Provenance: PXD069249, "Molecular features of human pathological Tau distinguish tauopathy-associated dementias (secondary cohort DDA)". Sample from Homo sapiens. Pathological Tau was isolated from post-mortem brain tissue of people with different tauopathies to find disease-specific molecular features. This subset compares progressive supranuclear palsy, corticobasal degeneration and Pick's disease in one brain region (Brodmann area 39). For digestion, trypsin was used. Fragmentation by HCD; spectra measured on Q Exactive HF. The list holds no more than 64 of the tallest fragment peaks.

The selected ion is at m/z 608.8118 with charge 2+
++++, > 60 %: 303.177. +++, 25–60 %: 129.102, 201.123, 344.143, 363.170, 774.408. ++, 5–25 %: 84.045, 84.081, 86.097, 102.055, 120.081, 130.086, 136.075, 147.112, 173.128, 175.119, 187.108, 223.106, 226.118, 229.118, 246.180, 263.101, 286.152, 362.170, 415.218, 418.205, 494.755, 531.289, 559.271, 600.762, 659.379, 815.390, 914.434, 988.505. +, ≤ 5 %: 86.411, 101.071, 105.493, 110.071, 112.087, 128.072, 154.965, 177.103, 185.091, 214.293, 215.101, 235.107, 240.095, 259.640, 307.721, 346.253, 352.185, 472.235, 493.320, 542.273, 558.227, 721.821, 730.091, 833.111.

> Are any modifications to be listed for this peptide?
No, none to report.

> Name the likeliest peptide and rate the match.
VEDVDKLDQR - 99%

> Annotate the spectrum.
{"Imm-E-H2O": 84.045, "Imm-K-NH3": 84.081, "Imm-L/I": 86.097, "Imm-Q": 101.071, "Imm-E": 102.055, "Imm-R-NH3": 112.087, "y1": 175.119, "int. DV-CO": 187.108, "a2": 201.123, "int. DV": 215.101, "b2": 229.118, "y2-NH3": 286.152, "y2": 303.177, "b3": 344.143, "y3": 418.205, "y8²⁺": 494.755, "y4": 531.289, "y9²⁺": 559.271, "y5": 659.379, "y6": 774.408, "b8": 914.434, "y8": 988.505}

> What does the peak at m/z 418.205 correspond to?
The peak at m/z 418.205 is assigned to y3, which represents the last 3 residues (DQR), charge 1+.

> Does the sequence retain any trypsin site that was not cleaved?
Uncut after K6; total 1.